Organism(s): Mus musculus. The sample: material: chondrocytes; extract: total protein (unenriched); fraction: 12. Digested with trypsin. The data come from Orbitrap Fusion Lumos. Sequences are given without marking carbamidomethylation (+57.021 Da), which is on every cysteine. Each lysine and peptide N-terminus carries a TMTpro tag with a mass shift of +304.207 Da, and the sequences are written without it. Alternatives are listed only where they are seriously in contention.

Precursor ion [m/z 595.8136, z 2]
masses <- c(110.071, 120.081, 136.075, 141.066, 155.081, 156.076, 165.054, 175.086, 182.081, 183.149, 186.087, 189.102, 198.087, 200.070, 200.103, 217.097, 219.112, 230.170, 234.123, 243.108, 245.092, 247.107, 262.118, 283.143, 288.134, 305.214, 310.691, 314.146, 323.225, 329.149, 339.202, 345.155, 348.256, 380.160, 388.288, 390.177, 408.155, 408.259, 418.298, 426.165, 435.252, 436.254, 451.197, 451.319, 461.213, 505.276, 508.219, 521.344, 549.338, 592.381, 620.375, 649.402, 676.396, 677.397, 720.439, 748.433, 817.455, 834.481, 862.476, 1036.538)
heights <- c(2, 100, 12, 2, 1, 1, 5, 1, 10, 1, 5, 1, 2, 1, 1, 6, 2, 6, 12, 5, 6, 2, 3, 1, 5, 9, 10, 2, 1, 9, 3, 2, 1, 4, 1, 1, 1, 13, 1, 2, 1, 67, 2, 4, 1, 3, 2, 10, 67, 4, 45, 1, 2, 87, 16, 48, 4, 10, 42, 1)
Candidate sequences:
1. MIAGANFY, 99%
Modified residues: only the fixed ones; Elemental formula: C49[13C]7H84N10[15N]2O14S; Theoretical neutral mass: 1189.6126 Da; Backbone bonds with an ion: 7 of 7
Assignments: 120.081 is imm. F; 136.075 is imm. Y; 182.081 is y1+; 186.087 is AN internal; 200.103 is AGA internal; 234.123 is NF-CO internal; 243.108 is GAN internal; 262.118 is NF internal; 305.214 is cleaved tag; 314.146 is AGAN internal; 329.149 is y2+; 390.177 is GANF internal; 408.259 is a1+; 426.165 is y3-NH3+; 436.254 is b1+; 521.344 is a2+; 549.338 is b2+; 592.381 is a3+; 620.375 is b3+; 649.402 is a4+; 677.397 is b4+; 720.439 is a5+; 748.433 is b5+; 834.481 is a6+; 862.476 is b6+